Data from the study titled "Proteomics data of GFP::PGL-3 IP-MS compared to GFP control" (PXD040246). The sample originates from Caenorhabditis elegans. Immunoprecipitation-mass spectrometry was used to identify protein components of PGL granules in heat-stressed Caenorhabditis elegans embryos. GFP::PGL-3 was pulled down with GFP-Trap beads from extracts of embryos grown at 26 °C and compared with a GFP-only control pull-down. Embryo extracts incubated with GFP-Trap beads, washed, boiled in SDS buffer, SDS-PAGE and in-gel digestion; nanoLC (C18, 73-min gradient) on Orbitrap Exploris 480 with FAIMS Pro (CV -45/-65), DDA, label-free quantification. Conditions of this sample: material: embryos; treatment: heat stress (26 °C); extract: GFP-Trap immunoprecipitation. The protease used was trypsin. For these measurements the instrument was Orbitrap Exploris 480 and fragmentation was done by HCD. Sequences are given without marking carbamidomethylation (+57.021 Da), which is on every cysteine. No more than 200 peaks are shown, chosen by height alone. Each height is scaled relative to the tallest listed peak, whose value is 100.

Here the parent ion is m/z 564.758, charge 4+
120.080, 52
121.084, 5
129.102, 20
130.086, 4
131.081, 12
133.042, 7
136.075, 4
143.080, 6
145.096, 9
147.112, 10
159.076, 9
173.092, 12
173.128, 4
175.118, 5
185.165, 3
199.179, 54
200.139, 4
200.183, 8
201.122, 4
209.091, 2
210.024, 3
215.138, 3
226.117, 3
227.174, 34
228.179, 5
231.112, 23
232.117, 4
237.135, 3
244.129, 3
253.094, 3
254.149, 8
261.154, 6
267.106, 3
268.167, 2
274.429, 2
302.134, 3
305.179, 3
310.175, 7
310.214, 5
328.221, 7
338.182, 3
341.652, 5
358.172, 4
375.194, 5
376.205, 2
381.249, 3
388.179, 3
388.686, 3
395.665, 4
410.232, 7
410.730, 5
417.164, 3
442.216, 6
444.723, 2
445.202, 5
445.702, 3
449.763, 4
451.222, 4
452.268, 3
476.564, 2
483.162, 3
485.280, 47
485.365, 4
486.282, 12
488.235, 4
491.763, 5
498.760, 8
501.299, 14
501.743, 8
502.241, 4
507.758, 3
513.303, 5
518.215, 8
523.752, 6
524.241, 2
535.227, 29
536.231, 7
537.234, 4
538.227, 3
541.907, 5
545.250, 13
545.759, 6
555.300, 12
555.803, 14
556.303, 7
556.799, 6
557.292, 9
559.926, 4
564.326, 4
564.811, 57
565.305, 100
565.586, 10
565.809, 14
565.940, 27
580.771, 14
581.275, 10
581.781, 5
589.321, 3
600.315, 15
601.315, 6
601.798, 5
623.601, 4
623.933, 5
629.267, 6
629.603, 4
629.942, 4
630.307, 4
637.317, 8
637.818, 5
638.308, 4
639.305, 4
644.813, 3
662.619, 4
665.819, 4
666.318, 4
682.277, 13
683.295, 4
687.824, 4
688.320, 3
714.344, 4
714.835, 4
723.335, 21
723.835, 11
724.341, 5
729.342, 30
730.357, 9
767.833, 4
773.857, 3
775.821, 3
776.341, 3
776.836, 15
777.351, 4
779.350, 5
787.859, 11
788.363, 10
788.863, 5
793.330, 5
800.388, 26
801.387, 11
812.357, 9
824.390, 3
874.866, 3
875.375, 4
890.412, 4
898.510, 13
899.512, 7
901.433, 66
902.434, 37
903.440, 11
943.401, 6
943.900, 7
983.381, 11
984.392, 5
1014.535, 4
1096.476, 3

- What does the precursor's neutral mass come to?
  A neutral mass of 2255.003 Da follows from (m/z − 1.00728) × 4.

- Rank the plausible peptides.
  ASLVHENSAHNIGDEFCNNK (secure, 99%)

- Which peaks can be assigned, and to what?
  147.11	y1
261.15	y2
131.08	y2^2
375.19	y3
535.23	y4
341.65	y5^2
983.38	y8
1096.48	y9
874.87	y15^2
943.40	y16^2
629.27	y16^3
159.08	b2
523.75	b10^2
580.77	b11^2
637.32	b12^2
665.82	b13^2
723.34	b14^2
787.86	b15^2
129.10	y1-18
130.09	y1-17
244.13	y2-17
358.17	y3-17
793.33	y6-18
254.15	b3-18
714.34	b14-18^2
714.84	b14-17^2
779.35	b15-17^2
120.08	F immonium
133.04	C(cam) immonium
121.08	F immonium iso1
536.23	y4 iso1
537.23	y4 iso2
581.28	b11^2 iso1
581.78	b11^2 iso2
629.60	y16^3 iso1
629.94	y16^3 iso2
637.82	b12^2 iso1
666.32	b13^2 iso1
723.84	b14^2 iso1
724.34	b14^2 iso2
788.36	b15^2 iso1
788.86	b15^2 iso2
875.38	y15^2 iso1
943.90	y16^2 iso1
984.39	y8 iso1

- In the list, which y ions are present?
  y1, y2, y3, y4, y5, y8, y9, y15 and y16.

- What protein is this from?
  Asparagine synthetase [glutamine-hydrolyzing] (asns-2, Q21463), residues 533 to 552.